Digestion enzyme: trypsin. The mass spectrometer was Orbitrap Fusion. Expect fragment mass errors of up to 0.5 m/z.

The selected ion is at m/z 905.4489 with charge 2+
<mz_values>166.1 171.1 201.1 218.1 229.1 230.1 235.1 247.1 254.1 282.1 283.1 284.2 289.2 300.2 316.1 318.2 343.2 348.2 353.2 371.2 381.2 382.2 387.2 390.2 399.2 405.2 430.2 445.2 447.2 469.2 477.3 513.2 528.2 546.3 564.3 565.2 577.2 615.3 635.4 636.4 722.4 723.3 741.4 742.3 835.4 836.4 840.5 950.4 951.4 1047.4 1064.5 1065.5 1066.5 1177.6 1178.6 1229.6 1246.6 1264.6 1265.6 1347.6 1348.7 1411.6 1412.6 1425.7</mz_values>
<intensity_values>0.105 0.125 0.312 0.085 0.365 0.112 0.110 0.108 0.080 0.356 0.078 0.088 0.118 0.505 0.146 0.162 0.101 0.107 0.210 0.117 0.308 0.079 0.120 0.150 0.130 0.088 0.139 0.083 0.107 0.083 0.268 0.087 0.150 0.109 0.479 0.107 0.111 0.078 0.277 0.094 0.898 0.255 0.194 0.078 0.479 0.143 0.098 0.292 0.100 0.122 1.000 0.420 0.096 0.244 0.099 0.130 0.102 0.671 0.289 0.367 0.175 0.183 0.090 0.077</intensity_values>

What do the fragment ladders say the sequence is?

The precursor sits at m/z 905.4489 with charge 2+, so the neutral mass is 1808.883 Da.

Here is the y series, read from the C-terminus and starting from water plus a proton (19.018):
y2 218.1: +199.1 = a mass that would fit A + K/Q
y3 289.2: +71.1 = A
y4 390.2: +101.0 = T
y5 477.3: +87.1 = S
y6 564.3: +87.0 = S
y7 635.4: +71.1 = A
y8 722.4: +87.0 = S
y9 835.4: +113.0 = L/I
y10 950.4: +115.0 = D
y11 1064.5: +114.1 = N
y12 1177.6: +113.1 = L/I
y13 1264.6: +87.0 = S
y14 1411.6: +147.0 = possibly F, or M(+15.99)
Last y ion to whole peptide (MH+): 398.3 = an unread stretch

Reading from the N-terminal end, the b series starts at a proton (1.007):
b2 229.1: +228.1 = a mass that would fit D + L/I, or E + V, or M + P, or N + N
b3 300.2: +71.1 = A
b4 399.2: +99.0 = V
b 1246.6: +847.4 = an unread stretch

Together the steps give [gap 228.1]AV[gap 147.0]SLNDLSASSTA[gap 199.1], with each open stretch written as its mass. L is written for L/I.

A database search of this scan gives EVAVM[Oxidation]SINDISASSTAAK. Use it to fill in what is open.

228.1 Da is EV, whose residues add up to 228.111.
147.0 Da is M[Oxidation], whose residues add up to 147.035.
199.1 Da is AK, whose residues add up to 199.132.
Peptide mass: 1808.883 Da (calculated).

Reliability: near certain, 99%
What each peak is:
218.1 → y2
289.2 → y3
390.2 → y4
477.3 → y5
564.3 → y6
635.4 → y7
722.4 → y8
835.4 → y9
950.4 → y10
1064.5 → y11
1177.6 → y12
1264.6 → y13
1411.6 → y14
229.1 → b2
300.2 → b3
399.2 → b4
1246.6 → b12
282.1 → b3-H2O
381.2 → b4-H2O
528.2 → b5-H2O
615.3 → b6-H2O
1229.6 → b12-NH3
201.1 → a2
371.2 → a4
546.3 → b5 or y6-H2O
565.2 → y6 M+1
636.4 → y7 M+1
723.3 → y8 M+1
836.4 → y9 M+1
951.4 → y10 M+1
1065.5 → y11 M+1
1178.6 → y12 M+1
1265.6 → y13 M+1
1412.6 → y14 M+1